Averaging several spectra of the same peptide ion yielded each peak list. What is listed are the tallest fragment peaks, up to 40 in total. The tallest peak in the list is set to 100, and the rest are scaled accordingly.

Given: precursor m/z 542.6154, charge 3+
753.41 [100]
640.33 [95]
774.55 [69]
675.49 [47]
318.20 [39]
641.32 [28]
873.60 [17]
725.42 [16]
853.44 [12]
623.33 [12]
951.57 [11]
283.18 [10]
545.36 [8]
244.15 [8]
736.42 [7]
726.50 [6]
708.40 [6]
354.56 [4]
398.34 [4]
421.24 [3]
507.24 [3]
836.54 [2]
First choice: DHADSNIVVMLIGNK
ID confidence: probable
Alternatives: none
PTMs: none
Chemical formula: C69H116N20O23S
Theoretical neutral mass: 1624.8243 Da
Bonds covered: 5 of 14
Order not shown by the fragments: D1-N6, M10-I12, G13-K15
Annotation: y2-NH3+ 244.15 | y3+ 318.20 | b4-H2O+ 421.24 | b6-NH3+ 623.33 | b6+ 640.33 | b6+ M+1 641.32 | y6+ 675.49 | a7+ 725.42 | b7-NH3+ 736.42 | b7+ 753.41 | y7+ 774.55 | y8+ 873.60 | b9+ 951.57

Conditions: Sample origin: Zea mays. The data were collected using HCD fragmentation. Expect fragment mass errors of up to 0.5 m/z.